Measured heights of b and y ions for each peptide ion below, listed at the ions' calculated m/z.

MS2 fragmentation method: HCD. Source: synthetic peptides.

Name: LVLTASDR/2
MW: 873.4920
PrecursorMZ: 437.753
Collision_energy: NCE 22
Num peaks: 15
175.119 3 y1
213.160 54 b2
275.135 1 y5++
290.146 1 y2
326.244 6 b3
331.677 11 y6++
377.178 5 y3
381.211 1 y7++
427.292 3 b4
448.215 17 y4
498.329 1 b5
549.263 36 y5
585.361 2 b6
662.347 100 y6
761.415 6 y7

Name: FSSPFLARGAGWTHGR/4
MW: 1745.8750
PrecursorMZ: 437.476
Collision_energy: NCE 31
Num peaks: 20
175.119 9 y1
185.103 2 y3++
232.140 5 y2
235.108 10 b2
235.627 5 y4++
328.667 1 y5++
369.199 11 y3
394.548 4 y11+++
443.571 8 y12+++
470.247 16 y4
475.921 70 y13+++
499.257 6 y9++
504.932 5 y14+++
505.921 1 b14+++
534.776 26 y10++
591.318 85 y11++
656.326 10 y5
664.852 100 y12++
713.379 46 y13++
841.406 4 y8

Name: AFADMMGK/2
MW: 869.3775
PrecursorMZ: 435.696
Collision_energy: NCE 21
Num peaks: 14
147.113 1 y1
204.134 4 y2
219.113 32 b2
290.150 4 b3
326.643 1 y6++
335.175 3 y3
400.177 12 y7++
405.177 1 b4
466.215 6 y4
536.217 1 b5
581.242 15 y5
652.279 100 y6
667.258 1 b6
799.348 7 y7

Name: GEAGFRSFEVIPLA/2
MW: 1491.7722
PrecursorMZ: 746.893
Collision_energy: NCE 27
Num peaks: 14
187.071 1 b2
203.139 6 y2
300.192 93 y3
413.276 5 y4
491.225 2 b9++
540.759 8 b10++
597.301 2 b11++
618.299 2 b6
645.828 6 b12++
702.370 2 b13++
852.400 1 b8
981.442 6 b9
1080.511 21 b10
1193.595 100 b11

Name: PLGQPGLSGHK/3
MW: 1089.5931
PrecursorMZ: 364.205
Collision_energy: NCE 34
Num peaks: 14
147.113 13 y1
211.144 27 b2
214.616 4 y4++
268.166 21 b3
284.172 23 y2
341.193 17 y3
348.195 12 y7++
396.224 100 b4
428.225 63 y4
541.309 23 y5
550.298 15 b6
598.331 29 y6
695.383 22 y7
880.464 1 y9

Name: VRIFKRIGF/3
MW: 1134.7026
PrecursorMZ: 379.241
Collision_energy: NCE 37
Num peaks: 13
166.086 72 y1
223.108 15 y2
256.177 100 b2
369.261 29 b3
400.766 37 b6++
457.308 3 b7++
485.819 9 b8++
492.293 52 y4
516.329 17 b4
518.824 14 y8++
620.388 72 y5
644.424 18 b5
767.456 21 y6

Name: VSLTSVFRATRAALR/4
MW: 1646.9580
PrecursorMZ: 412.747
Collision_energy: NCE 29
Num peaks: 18
175.119 3 y1
187.108 3 b2
288.203 1 y2
344.217 1 y6++
359.240 1 y3
379.735 1 y7++
387.572 1 y10+++
416.583 3 y11+++
430.277 1 y4
450.265 14 y12+++
457.786 1 y8++
487.960 42 y13+++
516.970 100 y14+++
531.320 1 y9++
580.854 1 y10++
624.370 1 y11++
645.370 1 b12++
674.894 3 y12++

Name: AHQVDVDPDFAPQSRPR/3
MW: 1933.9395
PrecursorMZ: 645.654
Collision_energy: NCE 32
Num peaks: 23
175.119 7 y1
209.103 37 b2
272.172 4 y2
337.162 14 b3
370.712 5 y6++
406.230 1 y7++
436.230 2 b4
479.764 28 y8++
537.278 4 y9++
551.257 1 b5
585.804 100 y10++
643.318 1 y11++
650.326 1 b6
692.852 8 y12++
740.416 6 y6
750.365 10 y13++
765.353 4 b7
799.900 17 y14++
863.929 21 y15++
958.522 2 y8
977.432 2 b9
1073.549 2 y9
1170.601 2 y10

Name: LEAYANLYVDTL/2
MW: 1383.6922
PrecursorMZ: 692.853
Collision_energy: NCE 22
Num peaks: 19
132.102 34 y1
233.150 91 y2
243.134 80 b2
314.171 42 b3
348.177 52 y3
447.245 23 y4
477.234 18 b4
548.271 9 b5
610.308 100 y5
662.314 29 b6
723.392 19 y6
775.398 78 b7
837.435 17 y7
908.472 7 y8
938.462 49 b8
1037.530 44 b9
1142.573 6 y10
1152.557 60 b10
1253.605 20 b11

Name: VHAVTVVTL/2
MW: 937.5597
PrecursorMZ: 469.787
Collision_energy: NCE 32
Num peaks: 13
132.102 45 y1
233.150 100 y2
237.135 38 b2
304.182 1 b6++
308.172 54 b3
332.218 2 y3
353.716 1 b7++
404.240 5 b8++
407.240 29 b4
508.288 45 b5
607.356 91 b6
706.425 26 b7
807.472 3 b8

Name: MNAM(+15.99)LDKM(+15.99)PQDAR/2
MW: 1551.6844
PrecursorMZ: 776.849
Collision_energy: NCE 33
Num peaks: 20
175.119 14 y1
246.091 34 b2
246.156 100 y2
317.128 36 b3
361.183 6 y3
464.163 17 b4
489.242 3 y4
577.247 3 b5
586.294 70 y5
618.789 9 y10++
654.308 16 y11++
692.274 8 b6
711.329 6 y12++
733.330 19 y6
820.369 5 b7
861.425 18 y7
967.405 6 b8
976.452 24 y8
1089.536 15 y9
1307.543 6 b11